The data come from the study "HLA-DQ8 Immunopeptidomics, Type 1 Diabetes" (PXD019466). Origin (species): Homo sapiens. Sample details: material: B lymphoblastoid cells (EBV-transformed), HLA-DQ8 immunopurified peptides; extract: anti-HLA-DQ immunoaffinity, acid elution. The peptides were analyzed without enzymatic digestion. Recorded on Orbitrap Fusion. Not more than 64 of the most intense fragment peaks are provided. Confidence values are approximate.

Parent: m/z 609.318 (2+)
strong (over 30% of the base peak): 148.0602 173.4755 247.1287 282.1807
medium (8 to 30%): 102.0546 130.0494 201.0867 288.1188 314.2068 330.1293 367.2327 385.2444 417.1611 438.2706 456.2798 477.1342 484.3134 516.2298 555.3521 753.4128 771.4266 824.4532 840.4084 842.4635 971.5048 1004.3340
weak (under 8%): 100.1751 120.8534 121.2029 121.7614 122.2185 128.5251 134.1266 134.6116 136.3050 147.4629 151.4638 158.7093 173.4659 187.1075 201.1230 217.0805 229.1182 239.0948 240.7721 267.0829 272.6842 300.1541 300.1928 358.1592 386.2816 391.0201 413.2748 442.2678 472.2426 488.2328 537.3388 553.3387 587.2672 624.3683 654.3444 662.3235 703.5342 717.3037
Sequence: VSLLAASEAEVE
How sure: 99%
Could also be: -
Formula: C52H88N12O21
Monoisotopic mass: 1216.6187 Da
Matched intensity: 63%
Taxon: Homo sapiens
Assigned peaks: 148.0602 is y1, 247.1287 is y2, 282.1807 is b3-H2O, 417.1611 is internal SEAE, 130.0494 is y1-H2O, 842.4635 is b9, 824.4532 is b9-H2O, 102.0546 is immonium E, 385.2444 is internal SLLA, 288.1188 is internal ASE, 314.2068 is internal SLL, 484.3134 is b5, 201.0867 is internal EA, 330.1293 is internal EAE, 971.5048 is b10, 753.4128 is b8-H2O, 771.4266 is b8, 555.3521 is b6, 201.1230 is internal SL, 624.3683 is b7-H2O, 413.2748 is b4, 300.1928 is b3, 229.1182 is y2-H2O, 358.1592 is y3-H2O, 300.1541 is internal AEV, 537.3388 is b6-H2O, 187.1075 is b2, 217.0805 is internal SE